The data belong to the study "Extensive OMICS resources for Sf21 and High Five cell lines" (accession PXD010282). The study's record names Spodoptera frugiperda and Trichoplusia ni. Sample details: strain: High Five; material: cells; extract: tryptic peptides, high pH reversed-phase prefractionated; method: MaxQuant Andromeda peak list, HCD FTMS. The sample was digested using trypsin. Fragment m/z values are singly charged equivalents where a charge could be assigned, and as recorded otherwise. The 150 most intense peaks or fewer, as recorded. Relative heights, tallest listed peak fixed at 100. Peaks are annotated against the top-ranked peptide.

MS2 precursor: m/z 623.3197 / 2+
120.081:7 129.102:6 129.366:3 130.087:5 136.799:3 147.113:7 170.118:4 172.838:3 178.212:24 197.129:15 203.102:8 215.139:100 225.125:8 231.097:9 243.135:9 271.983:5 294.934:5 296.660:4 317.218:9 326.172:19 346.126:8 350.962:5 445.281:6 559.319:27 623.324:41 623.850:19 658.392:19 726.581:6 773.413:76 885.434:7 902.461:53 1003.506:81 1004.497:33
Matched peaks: y(1) at 147.11; y(3) at 317.22; y(4) at 445.28; y(5) at 559.32; y(6) at 658.39; y(7) at 773.41; y(8) at 902.46; y(9) at 1003.51; b(2) at 243.14; y(1)-18 at 129.10; y(1)-17 at 130.09; y(8)-17 at 885.43; b(2)-18 at 225.13; b(3)-18 at 326.17; a(2) at 215.14; p^2 at 623.32; int(TE-28) at 203.10; int(TE) at 231.10; int(TED) at 346.13
Best hit: EITEDVNQGLK (99%)
Modified residues: none
Formula: C52H88N14O21
Theoretical neutral mass: 1244.6248 Da
Explained intensity: 78%
Bond coverage: 8 of 10
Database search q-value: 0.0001
Precursor neutral mass: 1244.625 Da
Order not fixed by the main ion series: E1-I2, G9-L10